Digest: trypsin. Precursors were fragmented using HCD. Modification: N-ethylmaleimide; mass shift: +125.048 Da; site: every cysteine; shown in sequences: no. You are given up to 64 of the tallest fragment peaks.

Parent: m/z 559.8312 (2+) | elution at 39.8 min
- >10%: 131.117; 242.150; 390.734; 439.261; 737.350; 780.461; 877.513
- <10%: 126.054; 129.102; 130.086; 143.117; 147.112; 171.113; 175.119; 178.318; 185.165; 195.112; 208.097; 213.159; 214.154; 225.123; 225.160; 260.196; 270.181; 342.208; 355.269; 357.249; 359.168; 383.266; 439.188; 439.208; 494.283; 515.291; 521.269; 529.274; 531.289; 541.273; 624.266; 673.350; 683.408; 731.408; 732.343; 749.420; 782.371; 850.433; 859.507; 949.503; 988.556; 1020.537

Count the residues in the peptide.
It has 10 residues.

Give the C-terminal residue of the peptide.
Lysine, written K.

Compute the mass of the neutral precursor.
First m/z − 1.00728, then × 2: 1117.648 Da.

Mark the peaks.
147.112,y1 +K
260.196,y2 +L
357.249,y3 +P
683.408,y6 +PQT
342.208,y6^2+
780.461,y7 +P
390.734,y7^2+
877.513,y8 +P
439.261,y8^2+
242.150,b2 +LQ
129.102,y1-18
130.086,y1-17
859.507,y8-18
494.283,y9-18^2+
225.123,b2-17
214.154,a2
195.112,PP internal
521.269,PPPQT internal

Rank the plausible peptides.
LQPPPQTPLK, probability 99%
Probable second peptide in the scan: VAVIIDNM[Oxidation]TK [z=2] - b2 171.113, b3 270.181, b4 383.266, y5 624.266, y6 737.350, y7 850.433, y8 949.503, y9 1020.537